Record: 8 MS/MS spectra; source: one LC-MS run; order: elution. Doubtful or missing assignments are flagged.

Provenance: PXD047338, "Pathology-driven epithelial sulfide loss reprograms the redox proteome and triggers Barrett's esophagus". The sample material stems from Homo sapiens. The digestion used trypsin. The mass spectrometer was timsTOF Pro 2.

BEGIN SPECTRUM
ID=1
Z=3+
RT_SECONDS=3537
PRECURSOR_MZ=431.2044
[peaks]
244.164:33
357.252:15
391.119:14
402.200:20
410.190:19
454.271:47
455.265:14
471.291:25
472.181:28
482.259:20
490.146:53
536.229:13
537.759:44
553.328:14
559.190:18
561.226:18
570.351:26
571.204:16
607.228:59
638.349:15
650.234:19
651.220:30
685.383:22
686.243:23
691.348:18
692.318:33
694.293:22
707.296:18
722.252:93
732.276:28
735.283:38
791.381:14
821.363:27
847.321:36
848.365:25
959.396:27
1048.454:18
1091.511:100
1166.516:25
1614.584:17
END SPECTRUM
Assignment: none found

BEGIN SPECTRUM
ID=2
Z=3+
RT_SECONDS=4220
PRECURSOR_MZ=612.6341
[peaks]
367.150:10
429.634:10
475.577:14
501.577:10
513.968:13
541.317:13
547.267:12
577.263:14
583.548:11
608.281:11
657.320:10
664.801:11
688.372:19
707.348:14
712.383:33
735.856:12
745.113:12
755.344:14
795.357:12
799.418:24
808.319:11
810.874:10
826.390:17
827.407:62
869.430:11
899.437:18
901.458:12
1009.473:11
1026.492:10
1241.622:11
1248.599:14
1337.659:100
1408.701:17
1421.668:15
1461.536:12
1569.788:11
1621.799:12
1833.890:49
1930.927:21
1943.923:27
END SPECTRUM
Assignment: VDVNAPDVQAPDW[+31.9898]HLK, 35%
Fragment annotation:
* 827.407 = y6+
* 1026.492 = y8+ +QA
* 1337.659 = y11+ +PDV
* 1408.701 = y12+ +A
* 1621.799 = y14+ +VN
* 1009.473 = y8-NH3+

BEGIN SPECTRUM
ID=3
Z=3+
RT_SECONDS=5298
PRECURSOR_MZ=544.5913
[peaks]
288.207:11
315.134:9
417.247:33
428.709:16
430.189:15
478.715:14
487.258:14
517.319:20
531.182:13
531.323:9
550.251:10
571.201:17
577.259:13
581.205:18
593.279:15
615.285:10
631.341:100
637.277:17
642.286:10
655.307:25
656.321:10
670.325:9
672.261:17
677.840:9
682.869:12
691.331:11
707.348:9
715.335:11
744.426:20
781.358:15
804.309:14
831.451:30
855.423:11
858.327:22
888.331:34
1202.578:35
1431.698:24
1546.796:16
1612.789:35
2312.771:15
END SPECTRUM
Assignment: AEASAFAESIDVELR, carrying an aluminium ion in place of three protons (+23.958 Da) at an undetermined site, 90%
Organism: Homo sapiens
Fragment annotation:
* 288.207 = y2+ +LR
* 417.247 = y3+ +E
* 631.341 = y5+ +DV
* 744.426 = y6+ +I
* 831.451 = y7+ +S
* 1202.578 = y10+ +FAE[+23.9581]
* 1431.698 = y13+ +ASA
* 430.189 = b5+
* 577.259 = b6+ +F
* 888.331 = b9+ +AE[+23.9581]S
* 593.279 = y10-NH3++

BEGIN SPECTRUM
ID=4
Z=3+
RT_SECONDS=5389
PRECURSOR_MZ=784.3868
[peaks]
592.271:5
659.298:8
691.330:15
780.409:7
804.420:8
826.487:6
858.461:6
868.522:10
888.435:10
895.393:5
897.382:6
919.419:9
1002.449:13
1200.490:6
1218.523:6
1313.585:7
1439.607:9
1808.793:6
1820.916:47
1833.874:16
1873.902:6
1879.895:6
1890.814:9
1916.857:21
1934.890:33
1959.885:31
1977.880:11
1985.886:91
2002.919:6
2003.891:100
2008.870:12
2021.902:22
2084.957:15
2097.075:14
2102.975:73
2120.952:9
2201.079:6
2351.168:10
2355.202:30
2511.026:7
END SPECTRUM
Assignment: VLYDAELSQM[+15.9949]QTHVSDTSVVL, 40%
Fragment annotation:
* 691.330 = b6+
* 804.420 = b7+ +L
* 1934.890 = b17+
* 2021.902 = b18+ +S
* 2120.952 = b19+ +V
* 1916.857 = b17-H2O+
* 2003.891 = b18-H2O+
* 1002.449 = b18-H2O++
* 2102.975 = b19-H2O+

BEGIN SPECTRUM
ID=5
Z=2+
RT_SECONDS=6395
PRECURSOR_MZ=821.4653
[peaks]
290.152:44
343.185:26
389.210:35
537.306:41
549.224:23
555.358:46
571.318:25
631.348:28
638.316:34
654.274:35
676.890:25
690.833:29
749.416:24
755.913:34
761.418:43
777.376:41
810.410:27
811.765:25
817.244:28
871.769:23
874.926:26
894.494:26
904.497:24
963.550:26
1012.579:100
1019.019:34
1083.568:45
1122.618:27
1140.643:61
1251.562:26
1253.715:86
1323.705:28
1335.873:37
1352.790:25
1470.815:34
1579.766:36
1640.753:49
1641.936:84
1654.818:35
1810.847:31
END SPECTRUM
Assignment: VW[+3.9949]VLQDQTLIAVPR, 40%
Fragment annotation:
* 555.358 = y5+
* 1012.579 = y9+
* 1140.643 = y10+ +Q
* 1253.715 = y11+ +L
* 1352.790 = y12+ +V
* 676.890 = y12++
* 290.152 = b2+ +VW[+3.9949]
* 1122.618 = y10-H2O+
* 1641.936 = precursor+

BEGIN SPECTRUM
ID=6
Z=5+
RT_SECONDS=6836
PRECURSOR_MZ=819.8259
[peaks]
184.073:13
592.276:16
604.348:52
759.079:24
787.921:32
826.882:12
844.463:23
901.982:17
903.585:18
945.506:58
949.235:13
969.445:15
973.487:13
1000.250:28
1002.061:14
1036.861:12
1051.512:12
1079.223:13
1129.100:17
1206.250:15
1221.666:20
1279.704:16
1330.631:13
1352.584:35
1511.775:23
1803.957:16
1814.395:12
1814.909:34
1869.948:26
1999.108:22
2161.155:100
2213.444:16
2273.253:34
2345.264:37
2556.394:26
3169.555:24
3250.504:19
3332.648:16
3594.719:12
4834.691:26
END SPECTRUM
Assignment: not identified

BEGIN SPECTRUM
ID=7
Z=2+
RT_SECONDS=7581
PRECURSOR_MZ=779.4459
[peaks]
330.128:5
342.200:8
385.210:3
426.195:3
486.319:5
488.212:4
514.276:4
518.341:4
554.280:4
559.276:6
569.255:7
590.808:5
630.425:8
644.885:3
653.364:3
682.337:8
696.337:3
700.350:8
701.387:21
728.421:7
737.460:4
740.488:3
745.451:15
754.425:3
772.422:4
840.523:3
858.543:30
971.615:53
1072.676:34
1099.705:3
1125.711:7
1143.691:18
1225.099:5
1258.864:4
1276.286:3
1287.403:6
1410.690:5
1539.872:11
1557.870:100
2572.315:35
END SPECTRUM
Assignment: unidentified

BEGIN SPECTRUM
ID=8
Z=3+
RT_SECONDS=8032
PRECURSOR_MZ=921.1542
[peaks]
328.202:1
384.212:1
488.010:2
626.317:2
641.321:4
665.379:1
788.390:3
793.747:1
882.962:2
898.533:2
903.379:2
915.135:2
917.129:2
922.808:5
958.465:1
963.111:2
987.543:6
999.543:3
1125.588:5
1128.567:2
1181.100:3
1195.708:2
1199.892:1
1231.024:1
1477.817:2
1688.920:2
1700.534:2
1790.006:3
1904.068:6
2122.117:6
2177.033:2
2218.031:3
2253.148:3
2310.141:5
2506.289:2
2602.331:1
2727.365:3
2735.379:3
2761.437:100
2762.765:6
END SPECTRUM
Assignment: [+27.9949]-LLEQEFADVIVKPHDPATVDEVLR, 35%
Fragment annotation:
* 999.543 = y9+
* 626.317 = y11++ +HD
* 1688.920 = y15+
* 987.543 = y18++ +ADV
* 1125.588 = y20++ +EF
* 384.212 = b3+ +[+27.9949]-LLE
* 641.321 = b5+ +QE
* 788.390 = b6+ +F
* 1181.100 = y21-NH3++
* 2602.331 = y23-H2O+
* 915.135 = precursor-H2O+++
* 2761.437 = precursor+